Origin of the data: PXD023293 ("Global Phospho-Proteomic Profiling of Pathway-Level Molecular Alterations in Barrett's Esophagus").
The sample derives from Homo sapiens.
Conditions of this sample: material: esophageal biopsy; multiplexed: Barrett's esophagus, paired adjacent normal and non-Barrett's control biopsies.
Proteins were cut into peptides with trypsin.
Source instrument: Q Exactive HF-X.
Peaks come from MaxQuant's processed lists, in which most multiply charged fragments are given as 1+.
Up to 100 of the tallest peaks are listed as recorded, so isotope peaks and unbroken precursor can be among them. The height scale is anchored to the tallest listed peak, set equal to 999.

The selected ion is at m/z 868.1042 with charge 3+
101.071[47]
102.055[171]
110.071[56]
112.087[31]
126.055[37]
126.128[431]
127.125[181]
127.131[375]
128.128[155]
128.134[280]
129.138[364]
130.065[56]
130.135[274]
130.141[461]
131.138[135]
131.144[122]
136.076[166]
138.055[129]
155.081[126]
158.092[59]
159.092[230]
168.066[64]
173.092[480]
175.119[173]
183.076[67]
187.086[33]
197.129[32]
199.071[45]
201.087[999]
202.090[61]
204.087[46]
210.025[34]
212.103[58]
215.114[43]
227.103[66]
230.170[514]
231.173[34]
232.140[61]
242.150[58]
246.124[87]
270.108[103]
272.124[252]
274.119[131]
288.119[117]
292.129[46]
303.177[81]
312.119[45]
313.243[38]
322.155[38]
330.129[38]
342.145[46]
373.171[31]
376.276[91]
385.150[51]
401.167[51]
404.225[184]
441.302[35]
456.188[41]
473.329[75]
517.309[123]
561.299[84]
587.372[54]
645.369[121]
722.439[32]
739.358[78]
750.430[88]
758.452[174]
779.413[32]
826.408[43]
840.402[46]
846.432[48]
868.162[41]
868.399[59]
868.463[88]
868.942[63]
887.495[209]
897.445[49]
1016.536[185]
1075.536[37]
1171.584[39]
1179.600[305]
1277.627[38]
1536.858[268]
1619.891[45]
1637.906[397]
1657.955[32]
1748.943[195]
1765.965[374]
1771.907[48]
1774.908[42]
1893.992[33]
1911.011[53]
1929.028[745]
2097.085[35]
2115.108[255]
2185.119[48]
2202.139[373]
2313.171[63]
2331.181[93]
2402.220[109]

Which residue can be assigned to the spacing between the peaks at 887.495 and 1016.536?
The spacing comes out at 129.041. That corresponds to glutamate (E), residue mass 129.043.

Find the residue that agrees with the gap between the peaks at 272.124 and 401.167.
gap=129.043; residue=glutamate (E); residue mass=129.043

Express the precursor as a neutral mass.
Multiplying (m/z − 1.00728) by 3 gives a neutral mass of 2601.291 Da.

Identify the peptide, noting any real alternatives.
AEAESWYQTK(+229.16)YEELQITAGR
Reliability: 99%

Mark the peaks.
imm. Q 101.071
imm. E 102.055
imm. R-NH3 112.087
reporter ion 126.128
reporter ion 127.125
reporter ion 127.131
reporter ion 128.128
reporter ion 128.134
reporter ion 129.138
reporter ion 130.135
reporter ion 130.141
reporter ion 131.138
reporter ion 131.144
imm. Y 136.076
y1-NH3+ 158.092
imm. W 159.092
a2+ 173.092
y1+ 175.119
b2-H2O+ 183.076
b2+ 201.087
b2+ iso1 202.090
y2-NH3+ 215.114
whole tag 230.170
whole tag iso1 231.173
y2+ 232.140
LQ internal 242.150
SW-CO internal 246.124
AES-H2O internal 270.108
b3+ 272.124
SW internal 274.119
AES internal 288.119
YQ internal 292.129
y3+ 303.177
EAE-H2O internal 312.119
EAE internal 330.129
a4+ 373.171
b4+ 401.167
y4+ 404.225
y5+ 517.309
QTK(+229.16) internal 587.372
y6+ 645.369
YQTK(+229.16) internal 750.430
y7+ 758.452
K(+229.16)YEE internal 779.413
y8+ 887.495
y9+ 1016.536
y10+ 1179.600
y11+ 1536.858
y12-H2O+ 1619.891
y12+ 1637.906
y13-NH3+ 1748.943
y13+ 1765.965
y14-H2O+ 1911.011
y14+ 1929.028
y15-H2O+ 2097.085
y15+ 2115.108
y16-NH3+ 2185.119
y16+ 2202.139
y17-H2O+ 2313.171
y17+ 2331.181
y18+ 2402.220